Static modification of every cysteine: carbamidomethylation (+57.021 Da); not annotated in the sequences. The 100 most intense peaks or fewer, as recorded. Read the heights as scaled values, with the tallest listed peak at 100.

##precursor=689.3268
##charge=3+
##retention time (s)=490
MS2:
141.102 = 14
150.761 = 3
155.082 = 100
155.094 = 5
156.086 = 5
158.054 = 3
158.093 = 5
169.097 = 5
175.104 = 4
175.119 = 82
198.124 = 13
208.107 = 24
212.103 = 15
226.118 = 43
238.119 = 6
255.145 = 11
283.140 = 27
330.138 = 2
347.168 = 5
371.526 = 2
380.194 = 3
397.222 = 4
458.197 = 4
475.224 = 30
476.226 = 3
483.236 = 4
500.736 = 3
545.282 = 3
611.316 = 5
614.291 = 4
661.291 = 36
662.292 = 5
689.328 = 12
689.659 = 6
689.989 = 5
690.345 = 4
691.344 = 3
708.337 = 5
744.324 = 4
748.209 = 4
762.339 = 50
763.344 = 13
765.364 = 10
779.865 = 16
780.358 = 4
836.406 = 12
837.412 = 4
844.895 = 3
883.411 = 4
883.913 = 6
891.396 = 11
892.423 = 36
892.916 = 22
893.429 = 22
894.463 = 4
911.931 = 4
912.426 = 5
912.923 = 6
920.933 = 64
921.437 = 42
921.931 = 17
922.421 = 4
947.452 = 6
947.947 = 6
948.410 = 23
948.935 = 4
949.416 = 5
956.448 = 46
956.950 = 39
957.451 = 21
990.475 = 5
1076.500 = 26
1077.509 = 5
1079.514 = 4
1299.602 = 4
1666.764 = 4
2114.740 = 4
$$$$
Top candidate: GPAGPQGPRGDKGETGEQGDR [99%]
Elemental formula: C82H132N30O33
Error: +0.6 ppm
Intensity explained: 83%
Cleavages seen: 12 of 20
From protein: Collagen alpha-1(I) chain (COL1A1, P02452)
Protein positions: 1085-1105
Observed mass: 2064.959 Da
Peaks accounted for:
175.119: y1
347.168: y3
475.224: y4
238.119: y4^2+
661.291: y6
762.339: y7
948.410: y9
1076.500: y10
779.865: y15^2+
892.423: y17^2+
920.933: y18^2+
614.291: y18^3+
956.448: y19^2+
155.082: b2
226.118: b3
283.140: b4
380.194: b5
990.475: b11
158.093: y1-NH3
330.138: y3-NH3
458.197: y4-NH3
744.324: y7-H2O
883.411: y17-H2O^2+
883.913: y17-NH3^2+
911.931: y18-H2O^2+
947.452: y19-H2O^2+
208.107: b3-H2O
198.124: a3
255.145: a4
689.328: prec^3+
141.102: internal-PA-CO
169.097: internal-PA
156.086: b2 M+1
476.226: y4 M+1
662.292: y6 M+1
689.659: prec^3+ M+1
689.989: prec^3+ M+2
763.344: y7 M+1
912.426: y18-H2O^2+ M+1
912.923: y18-H2O^2+ M+2
921.437: y18^2+ M+1
921.931: y18^2+ M+2
947.947: y19-H2O^2+ M+1
949.416: y9 M+1
956.950: y19^2+ M+1
957.451: y19^2+ M+2
1077.509: y10 M+1

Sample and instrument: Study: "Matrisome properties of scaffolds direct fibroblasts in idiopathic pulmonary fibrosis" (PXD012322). Organism(s): Homo sapiens. Lyophilized scaffold slices homogenized in 8 M urea, reduced, alkylated, trypsin digested, desalted on C18 or SOLA-SPE; 1 µg peptides on 25 cm EASY-spray column, EASY-nLC 1000, 60 min gradient, Q Exactive Plus top-15 DDA. Recorded for this sample: clinical group: healthy. The peptides result from digestion with trypsin. These are HCD spectra.